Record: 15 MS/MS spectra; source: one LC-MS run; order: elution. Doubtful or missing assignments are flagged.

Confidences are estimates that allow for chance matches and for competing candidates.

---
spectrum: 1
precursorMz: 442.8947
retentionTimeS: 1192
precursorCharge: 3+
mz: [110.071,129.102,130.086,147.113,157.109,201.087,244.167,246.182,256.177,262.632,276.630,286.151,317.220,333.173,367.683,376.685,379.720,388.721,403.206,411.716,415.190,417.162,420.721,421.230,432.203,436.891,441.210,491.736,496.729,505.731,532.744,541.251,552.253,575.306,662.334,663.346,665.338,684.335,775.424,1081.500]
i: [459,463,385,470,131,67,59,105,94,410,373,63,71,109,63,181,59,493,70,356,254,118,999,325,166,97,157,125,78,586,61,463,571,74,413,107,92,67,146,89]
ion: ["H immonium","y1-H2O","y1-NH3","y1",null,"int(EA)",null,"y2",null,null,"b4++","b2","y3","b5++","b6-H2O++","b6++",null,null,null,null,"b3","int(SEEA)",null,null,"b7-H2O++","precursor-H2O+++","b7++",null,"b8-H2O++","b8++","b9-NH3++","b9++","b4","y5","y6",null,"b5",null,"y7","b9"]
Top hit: REEHLSEEAVK (99%)
Precursor mass error: +3.6 ppm
Explained intensity: 65%
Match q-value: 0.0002
Taxon: Rattus norvegicus

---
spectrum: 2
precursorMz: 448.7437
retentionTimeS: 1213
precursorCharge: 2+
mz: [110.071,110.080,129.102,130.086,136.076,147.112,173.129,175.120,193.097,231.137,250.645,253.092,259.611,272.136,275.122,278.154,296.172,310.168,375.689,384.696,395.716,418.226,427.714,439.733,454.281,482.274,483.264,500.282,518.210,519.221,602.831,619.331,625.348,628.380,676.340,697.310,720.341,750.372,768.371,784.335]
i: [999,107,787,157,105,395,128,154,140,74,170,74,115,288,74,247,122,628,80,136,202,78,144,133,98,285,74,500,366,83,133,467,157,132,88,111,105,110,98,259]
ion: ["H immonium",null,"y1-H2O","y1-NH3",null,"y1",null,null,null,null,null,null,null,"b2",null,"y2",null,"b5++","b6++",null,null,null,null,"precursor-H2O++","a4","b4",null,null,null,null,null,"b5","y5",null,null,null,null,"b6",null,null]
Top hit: RDPLHMK (85%)
Precursor mass error: +3.4 ppm
Explained intensity: 56%
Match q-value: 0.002
Taxon: Rattus norvegicus

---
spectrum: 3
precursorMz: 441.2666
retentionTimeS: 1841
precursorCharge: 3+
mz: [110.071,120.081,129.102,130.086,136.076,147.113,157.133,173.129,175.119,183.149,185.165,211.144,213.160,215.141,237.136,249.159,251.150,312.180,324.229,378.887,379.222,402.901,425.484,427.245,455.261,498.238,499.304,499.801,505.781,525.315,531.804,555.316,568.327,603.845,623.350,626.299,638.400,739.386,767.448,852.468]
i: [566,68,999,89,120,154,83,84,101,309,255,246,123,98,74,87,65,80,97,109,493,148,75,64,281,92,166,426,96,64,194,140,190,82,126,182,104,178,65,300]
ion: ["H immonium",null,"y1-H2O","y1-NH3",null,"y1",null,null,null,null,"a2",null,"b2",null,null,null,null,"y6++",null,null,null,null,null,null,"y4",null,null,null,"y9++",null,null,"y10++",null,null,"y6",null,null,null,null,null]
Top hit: IVVHLHPAPPNK (90%)
Precursor mass error: +8.6 ppm
Explained intensity: 40%
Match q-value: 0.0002

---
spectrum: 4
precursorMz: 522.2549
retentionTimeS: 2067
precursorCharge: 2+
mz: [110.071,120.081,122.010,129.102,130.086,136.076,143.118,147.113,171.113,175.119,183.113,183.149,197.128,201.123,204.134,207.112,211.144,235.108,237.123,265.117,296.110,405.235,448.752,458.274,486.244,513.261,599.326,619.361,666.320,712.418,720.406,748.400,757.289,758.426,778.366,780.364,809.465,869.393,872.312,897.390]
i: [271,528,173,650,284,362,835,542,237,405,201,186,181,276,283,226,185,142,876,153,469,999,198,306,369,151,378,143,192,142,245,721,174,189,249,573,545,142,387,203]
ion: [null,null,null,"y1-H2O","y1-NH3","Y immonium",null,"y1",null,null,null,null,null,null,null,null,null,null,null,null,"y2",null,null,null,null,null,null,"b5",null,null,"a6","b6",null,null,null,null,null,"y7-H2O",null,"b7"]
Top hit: RVYLSEC[+45.9877]K (90%)
Precursor mass error: +1.2 ppm
Explained intensity: 27%
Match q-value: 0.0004
Taxon: Rattus norvegicus

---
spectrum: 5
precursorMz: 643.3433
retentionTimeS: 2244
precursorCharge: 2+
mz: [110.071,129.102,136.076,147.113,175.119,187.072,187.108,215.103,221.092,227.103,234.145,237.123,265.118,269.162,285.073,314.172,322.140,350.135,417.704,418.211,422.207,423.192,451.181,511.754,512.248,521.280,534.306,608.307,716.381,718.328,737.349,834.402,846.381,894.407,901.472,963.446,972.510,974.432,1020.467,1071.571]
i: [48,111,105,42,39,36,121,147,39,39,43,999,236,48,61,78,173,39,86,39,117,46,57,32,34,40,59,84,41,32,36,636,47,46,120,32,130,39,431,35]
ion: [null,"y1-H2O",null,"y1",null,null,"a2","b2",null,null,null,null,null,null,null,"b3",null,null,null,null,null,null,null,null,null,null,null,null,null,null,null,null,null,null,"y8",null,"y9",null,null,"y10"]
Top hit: DVVAGQEAQIQK (90%)
Precursor mass error: +3.6 ppm
Explained intensity: 17%
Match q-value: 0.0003
Taxon: Rattus norvegicus
Probable second peptide in the scan: TYGEPESVGMSK, 2+, precursor 642.79. Ions: y2 = 234.145 | b2 = 265.118 | b3 = 322.140 | y4 = 422.207 | b4 = 451.181 | y6 = 608.307 | y7 = 737.349 | y8 = 834.402 | y9 = 963.446 | y10 = 1020.467

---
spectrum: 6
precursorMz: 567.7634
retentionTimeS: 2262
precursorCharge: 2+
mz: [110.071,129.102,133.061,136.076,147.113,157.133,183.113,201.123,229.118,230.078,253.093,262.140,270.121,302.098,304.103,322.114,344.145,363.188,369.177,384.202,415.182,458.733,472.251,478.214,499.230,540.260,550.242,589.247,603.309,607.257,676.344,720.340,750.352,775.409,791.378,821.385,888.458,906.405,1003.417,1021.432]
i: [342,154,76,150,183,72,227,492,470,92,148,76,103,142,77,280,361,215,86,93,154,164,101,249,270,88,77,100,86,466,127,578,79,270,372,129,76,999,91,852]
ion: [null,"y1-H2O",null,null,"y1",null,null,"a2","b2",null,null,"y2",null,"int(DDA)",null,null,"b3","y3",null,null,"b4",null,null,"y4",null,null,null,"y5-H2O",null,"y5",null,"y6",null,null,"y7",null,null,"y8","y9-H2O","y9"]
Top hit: LDDALEDTDK (99%)
Precursor mass error: +3.0 ppm
Explained intensity: 65%
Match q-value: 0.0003
Taxon: Rattus norvegicus

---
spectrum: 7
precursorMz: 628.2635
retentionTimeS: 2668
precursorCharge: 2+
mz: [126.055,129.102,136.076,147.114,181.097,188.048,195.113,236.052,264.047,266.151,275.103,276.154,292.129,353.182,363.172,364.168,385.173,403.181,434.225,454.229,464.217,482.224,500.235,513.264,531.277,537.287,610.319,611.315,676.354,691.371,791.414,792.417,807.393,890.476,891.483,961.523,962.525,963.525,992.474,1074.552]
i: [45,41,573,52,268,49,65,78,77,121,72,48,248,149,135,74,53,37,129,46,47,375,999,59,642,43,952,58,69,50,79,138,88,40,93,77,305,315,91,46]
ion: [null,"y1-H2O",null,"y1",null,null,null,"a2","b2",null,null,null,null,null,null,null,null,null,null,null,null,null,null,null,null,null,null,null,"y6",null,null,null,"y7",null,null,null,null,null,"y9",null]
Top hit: NC[+45.9877]GQMSEIEAK (90%)
Precursor mass error: +6.5 ppm
Explained intensity: 7%
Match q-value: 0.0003
Taxon: Rattus norvegicus

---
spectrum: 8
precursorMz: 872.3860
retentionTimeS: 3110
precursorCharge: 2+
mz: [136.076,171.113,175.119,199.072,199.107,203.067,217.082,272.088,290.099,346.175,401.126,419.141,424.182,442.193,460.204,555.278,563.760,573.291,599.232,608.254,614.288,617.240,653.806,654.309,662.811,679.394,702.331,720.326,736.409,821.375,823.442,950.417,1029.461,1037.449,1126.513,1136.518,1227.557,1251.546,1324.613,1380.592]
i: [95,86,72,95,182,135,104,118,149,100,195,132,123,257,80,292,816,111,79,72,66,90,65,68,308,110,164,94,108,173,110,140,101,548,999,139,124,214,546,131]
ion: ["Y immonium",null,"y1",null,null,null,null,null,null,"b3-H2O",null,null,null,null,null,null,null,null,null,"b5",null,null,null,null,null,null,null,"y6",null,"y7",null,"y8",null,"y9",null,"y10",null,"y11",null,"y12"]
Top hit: YSLEDVSETSEQSNR (99%)
Precursor mass error: -1.2 ppm
Explained intensity: 23%
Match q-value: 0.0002
Taxon: Rattus norvegicus
Probable second peptide in the scan: SDSEPTPGC[+45.9877]SGPGPGPVR, 2+, precursor 871.88. Ions: b2 = 203.067 | b3 = 290.099 | b4 = 419.141 | b6 = 617.240 | y8 = 736.409 | y9 = 823.442 | y11 = 1029.461 | y12 = 1126.513 | y13 = 1227.557 | y14 = 1324.613

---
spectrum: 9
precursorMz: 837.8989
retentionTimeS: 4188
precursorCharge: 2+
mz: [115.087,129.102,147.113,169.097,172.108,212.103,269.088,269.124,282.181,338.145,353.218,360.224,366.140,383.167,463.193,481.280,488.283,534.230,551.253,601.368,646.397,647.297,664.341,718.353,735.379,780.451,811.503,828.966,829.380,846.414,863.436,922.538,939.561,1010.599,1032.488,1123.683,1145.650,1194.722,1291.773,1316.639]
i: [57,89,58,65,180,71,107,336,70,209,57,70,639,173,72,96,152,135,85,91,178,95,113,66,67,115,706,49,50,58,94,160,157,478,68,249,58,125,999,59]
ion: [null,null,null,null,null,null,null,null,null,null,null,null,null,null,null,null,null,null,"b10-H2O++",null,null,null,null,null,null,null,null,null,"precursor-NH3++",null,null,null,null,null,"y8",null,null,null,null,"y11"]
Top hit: DDKGNLFNSQAFYR (60%)

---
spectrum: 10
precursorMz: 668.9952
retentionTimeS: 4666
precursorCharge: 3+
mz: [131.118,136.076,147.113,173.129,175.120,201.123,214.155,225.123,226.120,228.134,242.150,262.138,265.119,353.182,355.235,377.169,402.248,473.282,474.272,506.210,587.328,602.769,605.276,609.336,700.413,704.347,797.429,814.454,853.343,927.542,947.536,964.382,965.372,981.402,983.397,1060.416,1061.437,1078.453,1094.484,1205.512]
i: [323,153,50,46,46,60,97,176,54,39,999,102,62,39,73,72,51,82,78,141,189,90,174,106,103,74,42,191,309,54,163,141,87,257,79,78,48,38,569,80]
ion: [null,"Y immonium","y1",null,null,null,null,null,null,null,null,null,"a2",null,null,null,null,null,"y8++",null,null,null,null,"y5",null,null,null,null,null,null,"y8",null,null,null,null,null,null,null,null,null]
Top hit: EYMTEQIYPQIPDHLK (60%)
Probable second peptide in the scan: LQIQC[+45.9877]VVEDDK, 2+, precursor 668.32. Ions: b2 = 242.150 | y2 = 262.138 | b3 = 355.235 | y3 = 377.169 | y4 = 506.210 | y5 = 605.276 | y6 = 704.347 | y7 = 853.343 | y8 = 981.402 | y9 = 1094.484

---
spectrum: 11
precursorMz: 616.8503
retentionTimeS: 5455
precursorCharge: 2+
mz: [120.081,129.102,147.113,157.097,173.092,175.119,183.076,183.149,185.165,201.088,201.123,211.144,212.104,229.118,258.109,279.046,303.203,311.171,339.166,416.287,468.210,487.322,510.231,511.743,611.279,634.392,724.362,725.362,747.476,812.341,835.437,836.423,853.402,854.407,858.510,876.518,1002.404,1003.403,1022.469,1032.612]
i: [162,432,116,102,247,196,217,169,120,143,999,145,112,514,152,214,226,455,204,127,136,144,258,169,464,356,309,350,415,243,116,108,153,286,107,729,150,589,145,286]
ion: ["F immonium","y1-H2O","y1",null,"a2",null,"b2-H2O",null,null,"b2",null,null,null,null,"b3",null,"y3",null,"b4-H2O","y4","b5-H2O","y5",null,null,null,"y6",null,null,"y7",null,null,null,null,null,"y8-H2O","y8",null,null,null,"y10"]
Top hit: EAGVELFAIGVK (99%)
Precursor mass error: +3.9 ppm
Explained intensity: 40%
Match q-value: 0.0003
Probable second peptide in the scan: DLC[+45.9877]ELTGYDR, 2+, precursor 615.76. Ions: y1 = 175.119 | b2 = 229.118 | y4 = 510.231 | y5 = 611.279 | y6 = 724.362 | y7 = 853.402 | y8 = 1002.404

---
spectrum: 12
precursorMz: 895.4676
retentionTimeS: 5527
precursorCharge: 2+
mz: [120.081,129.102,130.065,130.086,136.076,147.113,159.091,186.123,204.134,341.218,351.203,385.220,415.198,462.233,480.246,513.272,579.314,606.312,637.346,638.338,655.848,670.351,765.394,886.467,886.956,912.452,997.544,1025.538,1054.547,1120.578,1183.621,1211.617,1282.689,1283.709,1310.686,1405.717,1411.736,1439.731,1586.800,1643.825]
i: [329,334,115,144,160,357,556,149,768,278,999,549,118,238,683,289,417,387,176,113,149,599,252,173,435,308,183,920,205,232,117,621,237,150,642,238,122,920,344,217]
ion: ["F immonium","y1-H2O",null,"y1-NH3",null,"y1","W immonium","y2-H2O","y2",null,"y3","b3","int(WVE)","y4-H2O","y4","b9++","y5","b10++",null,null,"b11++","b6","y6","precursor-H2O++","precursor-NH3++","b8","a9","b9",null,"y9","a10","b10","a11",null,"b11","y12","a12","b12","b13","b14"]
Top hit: RLDGIDQNLWVEFGK (99%)
Precursor mass error: +2.7 ppm
Explained intensity: 92%
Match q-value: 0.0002

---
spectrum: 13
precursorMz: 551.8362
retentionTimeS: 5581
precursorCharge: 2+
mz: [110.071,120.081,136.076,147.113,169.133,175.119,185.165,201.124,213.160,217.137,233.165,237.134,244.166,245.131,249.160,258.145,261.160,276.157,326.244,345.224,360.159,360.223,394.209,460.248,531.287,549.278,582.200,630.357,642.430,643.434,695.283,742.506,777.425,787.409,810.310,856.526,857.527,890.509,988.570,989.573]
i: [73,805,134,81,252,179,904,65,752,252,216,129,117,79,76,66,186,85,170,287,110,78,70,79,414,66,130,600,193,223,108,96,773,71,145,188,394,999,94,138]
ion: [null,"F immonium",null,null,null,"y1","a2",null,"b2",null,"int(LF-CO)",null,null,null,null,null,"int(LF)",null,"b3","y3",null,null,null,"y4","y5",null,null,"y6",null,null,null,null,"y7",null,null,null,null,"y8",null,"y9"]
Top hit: LVLFVADGLR (99%)
Precursor mass error: +2.9 ppm
Explained intensity: 66%
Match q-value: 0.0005

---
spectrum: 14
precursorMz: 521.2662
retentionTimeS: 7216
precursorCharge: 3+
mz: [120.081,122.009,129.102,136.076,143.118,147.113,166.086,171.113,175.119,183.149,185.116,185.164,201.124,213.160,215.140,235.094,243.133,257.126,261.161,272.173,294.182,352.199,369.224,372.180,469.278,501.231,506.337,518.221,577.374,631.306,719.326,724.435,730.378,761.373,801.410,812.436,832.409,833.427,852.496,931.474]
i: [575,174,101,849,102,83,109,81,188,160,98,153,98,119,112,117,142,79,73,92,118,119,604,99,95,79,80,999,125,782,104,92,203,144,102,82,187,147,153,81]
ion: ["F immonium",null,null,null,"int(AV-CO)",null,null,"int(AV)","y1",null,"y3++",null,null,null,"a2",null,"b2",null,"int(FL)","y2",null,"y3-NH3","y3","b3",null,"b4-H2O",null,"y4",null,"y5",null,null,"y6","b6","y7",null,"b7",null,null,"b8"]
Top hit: IEEFLEAVLC[+45.9877]PPR (99%)
Precursor mass error: +5.6 ppm
Explained intensity: 62%
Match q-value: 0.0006
Taxon: Rattus norvegicus
Probable second peptide in the scan: VIQQLEGAFALVFK, 3+, precursor 521.64. Ions: y1 = 147.113 | b2 = 213.160 | y2 = 294.182 | b4 = 469.278 | y4 = 506.337 | y5 = 577.374 | y6 = 724.435 | y8 = 852.496

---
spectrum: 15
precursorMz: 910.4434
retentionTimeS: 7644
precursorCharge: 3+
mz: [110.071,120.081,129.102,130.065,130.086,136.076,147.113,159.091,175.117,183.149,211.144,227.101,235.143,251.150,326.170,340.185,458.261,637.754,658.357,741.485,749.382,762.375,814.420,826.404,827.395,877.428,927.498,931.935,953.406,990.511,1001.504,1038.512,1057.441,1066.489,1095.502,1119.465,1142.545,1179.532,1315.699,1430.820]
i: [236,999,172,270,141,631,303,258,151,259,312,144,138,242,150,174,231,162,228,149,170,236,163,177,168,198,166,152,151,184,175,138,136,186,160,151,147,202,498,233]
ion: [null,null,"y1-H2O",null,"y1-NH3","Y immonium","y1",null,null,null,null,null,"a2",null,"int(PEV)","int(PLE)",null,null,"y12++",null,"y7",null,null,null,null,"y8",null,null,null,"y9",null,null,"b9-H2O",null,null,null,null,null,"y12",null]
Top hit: VYM[+15.9949]DYNATTPLEPEVIQAVTEAMK (60%)

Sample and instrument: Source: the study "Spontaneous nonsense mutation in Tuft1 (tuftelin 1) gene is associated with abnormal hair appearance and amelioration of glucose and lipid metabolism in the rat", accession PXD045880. Sampled organism(s): Rattus norvegicus. Sample conditions: strain: BXH6 recombinant inbred; material: liver; genotype: wild type. The protease used was trypsin. Acquired on Orbitrap Exploris 480 with HCD.